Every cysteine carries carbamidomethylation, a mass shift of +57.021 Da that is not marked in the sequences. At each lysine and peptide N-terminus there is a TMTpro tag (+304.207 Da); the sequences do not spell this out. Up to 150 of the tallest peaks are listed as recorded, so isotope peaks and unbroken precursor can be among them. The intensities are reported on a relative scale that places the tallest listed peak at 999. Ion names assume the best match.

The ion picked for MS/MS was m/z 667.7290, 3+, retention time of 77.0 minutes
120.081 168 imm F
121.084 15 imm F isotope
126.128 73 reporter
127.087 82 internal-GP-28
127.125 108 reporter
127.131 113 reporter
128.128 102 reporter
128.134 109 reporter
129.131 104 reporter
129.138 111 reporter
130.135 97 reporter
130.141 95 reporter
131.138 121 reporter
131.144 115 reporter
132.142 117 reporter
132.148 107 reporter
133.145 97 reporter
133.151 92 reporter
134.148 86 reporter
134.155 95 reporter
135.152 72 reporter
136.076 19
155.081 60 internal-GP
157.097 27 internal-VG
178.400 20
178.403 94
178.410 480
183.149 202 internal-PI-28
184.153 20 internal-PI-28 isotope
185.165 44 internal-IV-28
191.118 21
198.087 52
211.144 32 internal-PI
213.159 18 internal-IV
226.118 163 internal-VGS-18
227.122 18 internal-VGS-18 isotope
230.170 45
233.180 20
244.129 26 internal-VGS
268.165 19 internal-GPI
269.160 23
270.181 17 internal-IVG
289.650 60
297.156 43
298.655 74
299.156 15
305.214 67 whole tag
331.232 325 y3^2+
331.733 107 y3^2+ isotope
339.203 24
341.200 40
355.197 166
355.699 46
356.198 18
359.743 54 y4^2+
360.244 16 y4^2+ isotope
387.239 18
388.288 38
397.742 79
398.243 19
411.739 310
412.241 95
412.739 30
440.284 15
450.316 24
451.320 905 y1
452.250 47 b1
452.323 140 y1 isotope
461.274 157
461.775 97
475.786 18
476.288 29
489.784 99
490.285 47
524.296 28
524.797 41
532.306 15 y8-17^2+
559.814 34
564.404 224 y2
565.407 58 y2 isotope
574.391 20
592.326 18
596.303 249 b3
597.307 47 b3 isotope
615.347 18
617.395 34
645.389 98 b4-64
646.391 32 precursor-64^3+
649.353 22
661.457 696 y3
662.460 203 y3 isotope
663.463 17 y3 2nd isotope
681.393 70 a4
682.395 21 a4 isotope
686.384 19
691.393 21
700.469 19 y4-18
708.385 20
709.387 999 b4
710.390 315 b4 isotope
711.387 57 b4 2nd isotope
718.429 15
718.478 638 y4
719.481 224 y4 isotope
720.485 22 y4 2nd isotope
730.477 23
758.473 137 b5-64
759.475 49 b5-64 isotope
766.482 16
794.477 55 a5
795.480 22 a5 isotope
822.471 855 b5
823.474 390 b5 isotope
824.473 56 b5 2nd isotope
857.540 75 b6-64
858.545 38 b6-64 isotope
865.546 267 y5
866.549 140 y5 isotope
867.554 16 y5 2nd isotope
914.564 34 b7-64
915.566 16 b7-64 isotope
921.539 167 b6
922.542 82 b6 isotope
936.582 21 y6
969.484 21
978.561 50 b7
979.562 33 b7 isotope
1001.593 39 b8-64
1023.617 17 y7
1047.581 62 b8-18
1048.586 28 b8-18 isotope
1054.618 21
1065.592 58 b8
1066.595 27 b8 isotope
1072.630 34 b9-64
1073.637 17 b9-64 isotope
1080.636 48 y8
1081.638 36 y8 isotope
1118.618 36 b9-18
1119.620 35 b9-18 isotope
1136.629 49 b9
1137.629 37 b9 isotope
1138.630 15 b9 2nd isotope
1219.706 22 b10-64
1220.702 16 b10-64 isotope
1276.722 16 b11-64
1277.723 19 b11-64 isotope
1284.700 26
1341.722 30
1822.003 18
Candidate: M[Oxidation]SGLIVGSAFGPIK [almost certain, 99%]
Mods: oxidation on M1
Error: +1.3 ppm
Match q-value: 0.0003
Protein match: General transcription factor 3C polypeptide 4 (GTF3C4, Q9UKN8)
Location: 328-341
Taxon: Homo sapiens
Observed mass: 2000.165 Da

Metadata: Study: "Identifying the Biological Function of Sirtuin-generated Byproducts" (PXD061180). The sample under study is from Homo sapiens. Sample conditions: strain: HCT116; material: cell lysate; extract: soluble fraction after 48-58 °C heat gradient; multiplexed treatments: water control, O-acetyl-ADP-ribose, ADP-ribose, nicotinamide, NAD, AMP (1 mM each). The digesting enzyme was trypsin. MS instrument: Orbitrap Fusion Lumos | fragmentation: HCD.